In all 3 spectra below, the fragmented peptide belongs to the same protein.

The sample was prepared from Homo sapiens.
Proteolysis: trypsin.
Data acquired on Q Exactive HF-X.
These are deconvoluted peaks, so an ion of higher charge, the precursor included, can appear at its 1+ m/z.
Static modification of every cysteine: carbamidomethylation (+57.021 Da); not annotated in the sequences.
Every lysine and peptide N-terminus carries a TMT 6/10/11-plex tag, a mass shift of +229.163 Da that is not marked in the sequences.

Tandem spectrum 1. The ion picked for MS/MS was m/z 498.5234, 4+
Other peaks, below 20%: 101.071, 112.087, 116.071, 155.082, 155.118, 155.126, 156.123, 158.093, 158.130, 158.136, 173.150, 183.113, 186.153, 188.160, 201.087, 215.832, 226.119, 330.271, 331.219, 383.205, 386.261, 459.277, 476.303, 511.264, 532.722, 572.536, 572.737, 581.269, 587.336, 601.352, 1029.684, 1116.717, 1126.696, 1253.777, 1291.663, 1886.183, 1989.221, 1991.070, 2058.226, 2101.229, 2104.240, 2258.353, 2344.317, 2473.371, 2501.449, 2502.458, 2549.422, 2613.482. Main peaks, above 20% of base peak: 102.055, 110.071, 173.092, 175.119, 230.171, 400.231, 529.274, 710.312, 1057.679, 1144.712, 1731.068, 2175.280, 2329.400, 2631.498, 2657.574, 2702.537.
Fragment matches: y1 +R at 175.119 | y4 +YNE at 581.269 | y5 +E at 710.312 | y8 +KSH at 1291.663 | b1 +T at 331.219 | b2 +Q at 459.277 | b3 +Q at 587.336 | b5 +IK at 1057.679 | b6 +S at 1144.712 | y1-NH3 at 158.093 | b6-H2O at 1126.696 | a5 at 1029.684 | a6 at 1116.717 | prec at 1991.070 | Q immonium at 101.071 | E immonium at 102.055 | H immonium at 110.071 | R-NH3 immonium at 112.087 | tag ion at 230.171
Call: TQQIKSHEYNER
Match confidence: 99%
Not ruled out: none found

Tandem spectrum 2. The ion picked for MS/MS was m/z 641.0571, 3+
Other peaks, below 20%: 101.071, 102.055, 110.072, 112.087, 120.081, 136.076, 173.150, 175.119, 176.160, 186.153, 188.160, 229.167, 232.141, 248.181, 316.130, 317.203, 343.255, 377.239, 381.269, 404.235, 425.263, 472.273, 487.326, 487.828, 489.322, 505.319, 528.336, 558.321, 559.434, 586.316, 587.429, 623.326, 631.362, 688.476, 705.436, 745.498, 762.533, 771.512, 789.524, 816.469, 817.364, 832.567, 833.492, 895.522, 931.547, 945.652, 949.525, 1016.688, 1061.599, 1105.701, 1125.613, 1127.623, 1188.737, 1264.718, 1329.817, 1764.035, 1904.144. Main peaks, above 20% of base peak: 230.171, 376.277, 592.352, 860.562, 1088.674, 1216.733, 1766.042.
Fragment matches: y1 +K at 376.277 | y2 +E at 505.319 | y3 +S at 592.352 | y4 +L at 705.436 | y5 +Q at 833.492 | y7 +LD at 1061.599 | b1 +K at 587.429 | b2 +T at 688.476 | b3 +T at 789.524 | b4 +A at 860.562 | b5^2+ +L at 487.326 | b6 +D at 1088.674 | b7 +Q at 1216.733 | b8 +L at 1329.817 | y5-NH3 at 816.469 | b3-H2O at 771.512 | a1 at 559.434 | a4 at 832.567 | a7 at 1188.737 | Q immonium at 101.071 | E immonium at 102.055 | tag ion at 230.171
Call: KTTALDQLSEK
Match confidence: 99%
Not ruled out: none found

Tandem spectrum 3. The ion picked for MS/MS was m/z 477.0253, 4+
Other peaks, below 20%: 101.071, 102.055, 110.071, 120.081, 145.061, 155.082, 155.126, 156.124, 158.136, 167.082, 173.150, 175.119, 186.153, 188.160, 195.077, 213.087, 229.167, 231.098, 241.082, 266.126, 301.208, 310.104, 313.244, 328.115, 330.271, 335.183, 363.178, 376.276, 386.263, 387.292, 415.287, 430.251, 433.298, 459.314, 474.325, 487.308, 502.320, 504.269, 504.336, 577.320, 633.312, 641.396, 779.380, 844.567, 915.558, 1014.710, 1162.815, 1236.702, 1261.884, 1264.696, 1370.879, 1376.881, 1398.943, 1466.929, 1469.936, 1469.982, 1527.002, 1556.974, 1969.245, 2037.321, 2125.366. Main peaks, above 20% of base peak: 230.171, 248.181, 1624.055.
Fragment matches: y1 +K at 376.276 | y2 +Q at 504.336 | y3 +H at 641.396 | b1 +A at 301.208 | b2 +E at 430.251 | b3 +F at 577.320 | b5 +SD at 779.380 | b7 +QK at 1264.696 | y2-NH3 at 487.308 | a7 at 1236.702 | Q immonium at 101.071 | E immonium at 102.055 | H immonium at 110.071 | F immonium at 120.081 | tag ion at 230.171
Call: AEFSDQKHQK
Match confidence: 99%
Not ruled out: none found

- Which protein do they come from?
  Centromere protein F (CENPF, P49454).